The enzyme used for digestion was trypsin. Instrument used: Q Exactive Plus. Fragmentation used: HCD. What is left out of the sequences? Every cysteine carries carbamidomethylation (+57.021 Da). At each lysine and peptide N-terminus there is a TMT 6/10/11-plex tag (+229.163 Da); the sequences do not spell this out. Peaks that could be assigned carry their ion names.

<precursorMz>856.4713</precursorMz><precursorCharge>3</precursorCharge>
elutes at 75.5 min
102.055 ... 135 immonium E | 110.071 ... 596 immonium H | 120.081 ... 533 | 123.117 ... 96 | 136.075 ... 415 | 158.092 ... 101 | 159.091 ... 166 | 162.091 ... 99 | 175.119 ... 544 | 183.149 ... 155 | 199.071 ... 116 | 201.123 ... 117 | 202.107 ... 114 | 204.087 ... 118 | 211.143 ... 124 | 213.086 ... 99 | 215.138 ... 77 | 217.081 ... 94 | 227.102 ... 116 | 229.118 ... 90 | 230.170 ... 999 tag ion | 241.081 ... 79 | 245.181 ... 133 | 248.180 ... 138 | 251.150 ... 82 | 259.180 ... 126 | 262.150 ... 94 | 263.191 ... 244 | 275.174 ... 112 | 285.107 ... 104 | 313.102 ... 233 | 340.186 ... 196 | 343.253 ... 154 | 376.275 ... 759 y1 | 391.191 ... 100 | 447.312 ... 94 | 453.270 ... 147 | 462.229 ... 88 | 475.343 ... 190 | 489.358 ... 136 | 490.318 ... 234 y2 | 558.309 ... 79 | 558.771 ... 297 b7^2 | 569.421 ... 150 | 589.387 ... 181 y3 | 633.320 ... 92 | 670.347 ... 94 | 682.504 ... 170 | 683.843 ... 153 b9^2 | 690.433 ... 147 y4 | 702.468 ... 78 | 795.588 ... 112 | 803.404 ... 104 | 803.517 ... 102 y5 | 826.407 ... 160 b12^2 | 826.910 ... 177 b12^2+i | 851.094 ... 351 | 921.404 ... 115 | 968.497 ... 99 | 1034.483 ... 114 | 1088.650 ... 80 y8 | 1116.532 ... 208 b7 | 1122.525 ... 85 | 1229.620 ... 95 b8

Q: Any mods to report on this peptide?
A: No modification to report.

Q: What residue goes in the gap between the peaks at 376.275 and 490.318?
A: Difference 114.043, in line with asparagine (N) (residue mass 114.043).

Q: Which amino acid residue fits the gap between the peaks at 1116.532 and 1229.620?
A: The observed gap, 113.088, agrees with the residue mass of leucine or isoleucine (L/I), 113.084.

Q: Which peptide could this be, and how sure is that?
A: EREEDIDLHLGDILTVNK
Confidence in the match: very high

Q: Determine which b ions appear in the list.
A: b7, b8, b9 and b12.

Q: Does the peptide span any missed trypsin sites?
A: Cleavage did not occur after R2; the total is 1.